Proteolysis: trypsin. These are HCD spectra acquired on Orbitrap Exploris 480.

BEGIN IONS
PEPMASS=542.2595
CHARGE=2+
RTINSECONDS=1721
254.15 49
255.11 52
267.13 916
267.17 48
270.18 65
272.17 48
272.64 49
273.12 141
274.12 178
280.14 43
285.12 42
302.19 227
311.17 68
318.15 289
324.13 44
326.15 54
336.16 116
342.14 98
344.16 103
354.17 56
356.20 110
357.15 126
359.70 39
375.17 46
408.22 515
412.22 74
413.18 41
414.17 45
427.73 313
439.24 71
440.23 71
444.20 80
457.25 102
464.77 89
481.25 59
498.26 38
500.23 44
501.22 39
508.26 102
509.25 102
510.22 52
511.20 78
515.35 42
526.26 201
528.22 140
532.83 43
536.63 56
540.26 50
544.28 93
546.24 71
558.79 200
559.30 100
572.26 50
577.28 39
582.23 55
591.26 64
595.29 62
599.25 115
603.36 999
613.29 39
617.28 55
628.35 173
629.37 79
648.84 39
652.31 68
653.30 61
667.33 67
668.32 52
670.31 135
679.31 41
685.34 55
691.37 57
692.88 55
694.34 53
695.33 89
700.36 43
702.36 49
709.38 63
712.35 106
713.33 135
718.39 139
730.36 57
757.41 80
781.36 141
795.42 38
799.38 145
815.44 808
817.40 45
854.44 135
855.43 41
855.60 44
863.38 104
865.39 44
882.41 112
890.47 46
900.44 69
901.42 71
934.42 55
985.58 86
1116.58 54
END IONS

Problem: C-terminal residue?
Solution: Phenylalanine, F.

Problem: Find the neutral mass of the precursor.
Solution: 1082.504 Da = 2 × (m/z − 1.00728).

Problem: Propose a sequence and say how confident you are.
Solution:
1. LAGNTSWSTF, 99%

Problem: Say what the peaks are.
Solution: y2 = 267.13, y3-H2O = 336.16, int AGNT = 344.16, y3 = 354.17, b4 = 356.20, int TSW = 375.17, b5-H2O = 439.24, b5-NH3 = 440.23, b5 = 457.25, b6-H2O = 526.26, y4 = 540.26, b6 = 544.28, b7-H2O = 712.35, b7-NH3 = 713.33, b7 = 730.36, b8-H2O = 799.38, b8 = 817.40, b9-H2O = 900.44, b9-NH3 = 901.42

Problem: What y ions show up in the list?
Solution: y2, y3 and y4.

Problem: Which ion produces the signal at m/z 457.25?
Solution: m/z 457.25, ion b5, the first 5 residues (LAGNT), charge 1+.

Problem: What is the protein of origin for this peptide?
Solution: 2-oxoisovalerate dehydrogenase complex, E1 component, beta subunit (MXAN_4565, Q1D3P0), residues 89 to 98.

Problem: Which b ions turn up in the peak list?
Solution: b4, b5, b6, b7 and b8.